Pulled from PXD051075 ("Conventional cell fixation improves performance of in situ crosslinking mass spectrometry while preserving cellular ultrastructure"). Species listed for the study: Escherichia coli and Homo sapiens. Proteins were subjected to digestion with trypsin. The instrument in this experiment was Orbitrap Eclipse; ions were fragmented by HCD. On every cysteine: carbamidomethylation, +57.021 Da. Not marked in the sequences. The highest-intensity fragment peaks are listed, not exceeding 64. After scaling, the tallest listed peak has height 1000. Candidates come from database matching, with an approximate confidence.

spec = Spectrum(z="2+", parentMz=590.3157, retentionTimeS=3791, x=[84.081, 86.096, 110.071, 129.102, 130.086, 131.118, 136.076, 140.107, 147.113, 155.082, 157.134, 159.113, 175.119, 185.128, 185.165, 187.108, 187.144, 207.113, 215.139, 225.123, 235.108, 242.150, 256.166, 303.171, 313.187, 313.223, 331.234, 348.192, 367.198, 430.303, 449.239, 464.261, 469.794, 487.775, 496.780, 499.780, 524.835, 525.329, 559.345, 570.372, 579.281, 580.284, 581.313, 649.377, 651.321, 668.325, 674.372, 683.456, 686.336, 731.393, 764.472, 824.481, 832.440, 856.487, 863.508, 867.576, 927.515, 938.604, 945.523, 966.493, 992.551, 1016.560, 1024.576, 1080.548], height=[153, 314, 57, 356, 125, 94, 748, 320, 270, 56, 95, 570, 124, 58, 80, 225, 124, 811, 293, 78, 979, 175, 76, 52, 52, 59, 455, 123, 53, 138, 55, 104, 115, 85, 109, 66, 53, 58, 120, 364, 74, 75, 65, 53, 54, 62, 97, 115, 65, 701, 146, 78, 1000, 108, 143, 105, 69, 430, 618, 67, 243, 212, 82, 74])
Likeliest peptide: YALTGDEVK[+56.0262]K - very likely
Modifications: propionylation on K9; Chemical formula: C53H86N12O18; Theoretical neutral mass: 1178.6183 Da; Error: -1.2 ppm; Explained intensity: 63%; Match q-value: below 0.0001; Stretches of unproven order: none
Ions assigned:
  147.113 y1
  331.234 y2
  430.303 y3
  559.345 y4
  674.372 y5
  731.393 y6
  832.440 y7
  945.523 y8
  1016.560 y9
  235.108 b2
  348.192 b3
  449.239 b4
  129.102 y1-H2O
  130.086 y1-NH3
  313.223 y2-H2O
  927.515 y8-H2O
  464.261 y8-H2O^2
  499.780 y9-H2O^2
  207.113 a2
  581.313 precursor-H2O^2
  157.134 int. AL-CO
  185.128 int. AL
  187.144 int. LT-CO
  215.139 int. LT
  84.081 immonium K-NH3
  86.096 immonium L/I
  136.076 immonium Y